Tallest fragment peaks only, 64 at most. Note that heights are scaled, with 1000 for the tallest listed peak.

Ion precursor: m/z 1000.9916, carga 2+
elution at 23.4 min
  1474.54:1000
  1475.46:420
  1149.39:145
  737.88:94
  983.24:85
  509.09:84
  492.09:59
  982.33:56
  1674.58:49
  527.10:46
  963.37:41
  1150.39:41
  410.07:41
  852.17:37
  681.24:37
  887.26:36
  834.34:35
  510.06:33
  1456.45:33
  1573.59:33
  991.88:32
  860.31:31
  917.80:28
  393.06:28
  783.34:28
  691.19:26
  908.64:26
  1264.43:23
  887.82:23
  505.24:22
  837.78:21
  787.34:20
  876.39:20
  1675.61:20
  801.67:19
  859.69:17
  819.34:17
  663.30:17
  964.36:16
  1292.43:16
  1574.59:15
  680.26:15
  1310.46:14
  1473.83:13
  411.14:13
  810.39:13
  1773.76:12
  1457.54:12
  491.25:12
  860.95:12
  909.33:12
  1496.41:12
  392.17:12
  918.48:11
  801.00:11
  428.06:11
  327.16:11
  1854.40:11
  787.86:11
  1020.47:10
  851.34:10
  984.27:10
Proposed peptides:
* QVVTVPLDGESGGAGESGVDK: 99%
Modified residues: none
Elemental formula: C83H137N23O34
Precursor mass error: -0.6 ppm
Explained intensity: 75%
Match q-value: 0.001
Stretches of unproven order: Q1-V2, P6-L7, G9-E10, S11-A14, G15-E16, S17-K21
Annotation:
y5 505.24
y7 691.19
y11 963.37
y13 1149.39
y14 1264.43
y16 1474.54
y16^2 737.88
y17 1573.59
y17^2 787.34
y18 1674.58
y18^2 837.78
y19^2 887.26
b5 527.10
b8 852.17
y16-18 1456.45
b4-18 410.07
b5-18 509.09
b8-18 834.34
parent-18^2 991.88
y11 13C 964.36
y13 13C 1150.39
y16 13C 1475.46
y17 13C 1574.59
y18 13C 1675.61

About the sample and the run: Species listed for the study: Halobacterium salinarum and Homo sapiens. Conditions of this sample: strain: NRC-1; material: gas vesicle-depleted cell lysate; medium: complex Halobacterium medium with trace metals (CM+). Digested with trypsin. The peptide ions were fragmented by CID; the mass spectrometer was LTQ Orbitrap. The fragment scans are low resolution (about ±0.5 m/z).